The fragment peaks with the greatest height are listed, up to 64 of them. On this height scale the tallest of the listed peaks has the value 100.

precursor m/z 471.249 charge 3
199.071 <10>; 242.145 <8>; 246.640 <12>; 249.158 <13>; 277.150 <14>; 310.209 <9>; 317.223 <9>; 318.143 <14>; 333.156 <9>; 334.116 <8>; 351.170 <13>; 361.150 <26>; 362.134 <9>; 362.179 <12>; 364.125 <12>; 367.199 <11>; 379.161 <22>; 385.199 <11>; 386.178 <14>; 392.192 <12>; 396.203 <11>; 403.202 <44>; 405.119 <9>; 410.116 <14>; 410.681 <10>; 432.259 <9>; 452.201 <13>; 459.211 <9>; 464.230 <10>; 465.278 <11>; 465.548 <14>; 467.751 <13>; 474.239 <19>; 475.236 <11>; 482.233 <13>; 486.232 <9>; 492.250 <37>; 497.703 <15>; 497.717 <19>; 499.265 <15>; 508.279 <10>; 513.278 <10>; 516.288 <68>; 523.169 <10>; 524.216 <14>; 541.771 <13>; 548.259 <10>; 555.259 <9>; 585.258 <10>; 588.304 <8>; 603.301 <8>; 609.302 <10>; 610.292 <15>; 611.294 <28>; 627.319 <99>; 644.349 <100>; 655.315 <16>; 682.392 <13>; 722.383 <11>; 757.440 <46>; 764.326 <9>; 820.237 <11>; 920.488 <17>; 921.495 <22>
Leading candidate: IYNTYLQLNNR
Confidence: 0.99
Close rivals: -
Chemical formula: C63H98N18O19; Calculated monoisotopic mass: 1410.7256 Da; Share of listed intensity explained: 49%; Bonds covered: 6 of 10; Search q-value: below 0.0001; Measured neutral mass: 1410.725 Da
What each peak is:
403.20 → y3
516.29 → y4
644.35 → y5
757.44 → y6
920.49 → y7
277.15 → b2
492.25 → b4
655.32 → b5
386.18 → y3-NH3
499.27 → y4-NH3
627.32 → y5-NH3
474.24 → b4-H2O
249.16 → a2
361.15 → internal YNT-H2O
379.16 → internal YNT

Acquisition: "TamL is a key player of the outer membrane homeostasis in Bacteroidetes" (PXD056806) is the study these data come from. The biological source of the sample is Flavobacterium johnsoniae. Sample details: medium: CYE medium. The proteins were cleaved with trypsin. Instrument = timsTOF Pro.